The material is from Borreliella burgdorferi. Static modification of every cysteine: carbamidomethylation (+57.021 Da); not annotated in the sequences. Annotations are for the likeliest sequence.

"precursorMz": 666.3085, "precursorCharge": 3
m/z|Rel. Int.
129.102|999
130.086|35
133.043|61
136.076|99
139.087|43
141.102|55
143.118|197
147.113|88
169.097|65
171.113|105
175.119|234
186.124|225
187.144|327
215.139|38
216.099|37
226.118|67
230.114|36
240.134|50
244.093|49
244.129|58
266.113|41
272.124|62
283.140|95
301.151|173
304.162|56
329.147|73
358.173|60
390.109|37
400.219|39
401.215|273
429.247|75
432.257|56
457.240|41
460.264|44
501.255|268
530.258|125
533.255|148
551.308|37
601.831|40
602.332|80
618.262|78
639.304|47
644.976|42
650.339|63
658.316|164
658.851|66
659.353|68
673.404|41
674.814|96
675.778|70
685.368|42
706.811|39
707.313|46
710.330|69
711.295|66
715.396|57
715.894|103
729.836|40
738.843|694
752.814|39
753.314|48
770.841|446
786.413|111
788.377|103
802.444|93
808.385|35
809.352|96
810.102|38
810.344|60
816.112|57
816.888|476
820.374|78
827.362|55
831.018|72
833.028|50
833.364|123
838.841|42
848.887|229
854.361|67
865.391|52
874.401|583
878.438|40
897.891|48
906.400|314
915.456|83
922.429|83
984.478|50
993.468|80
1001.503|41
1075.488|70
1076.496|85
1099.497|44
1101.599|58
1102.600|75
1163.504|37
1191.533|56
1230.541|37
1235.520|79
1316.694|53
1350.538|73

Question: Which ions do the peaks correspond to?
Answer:
m/z 175.119: y1
m/z 304.162: y2
m/z 460.264: y3
m/z 533.255: y8 2+
m/z 706.811: y11 2+
m/z 770.841: y13 2+
m/z 820.374: y14 2+
m/z 848.887: y15 2+
m/z 906.400: y16 2+
m/z 186.124: b2
m/z 301.151: b3
m/z 358.173: b4
m/z 457.240: b5
m/z 685.368: y5-NH3
m/z 1001.503: y8-CH4SO
m/z 501.255: y8-CH4SO 2+
m/z 1163.504: y9-NH3
m/z 674.814: y11-CH4SO 2+
m/z 738.843: y13-CH4SO 2+
m/z 788.377: y14-CH4SO 2+
m/z 816.888: y15-CH4SO 2+
m/z 874.401: y16-CH4SO 2+
m/z 897.891: y16-NH3 2+
m/z 169.097: b2-NH3
m/z 283.140: b3-H2O
m/z 429.247: a5
m/z 644.976: prec-CH4SO 3+
m/z 230.114: GAT internal
m/z 272.124: DGV internal
m/z 329.147: DGVG internal
m/z 400.219: KDGV internal
m/z 707.313: y11 2+ isotope

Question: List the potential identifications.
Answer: GKDGVGATMDSM(ox)ELERER
How sure: confident, 98%

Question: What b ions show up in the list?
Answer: b2, b3, b4 and b5.

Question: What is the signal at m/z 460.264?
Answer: The peak at m/z 460.264 belongs to y3, i.e. the last 3 residues (RER), charge 1+.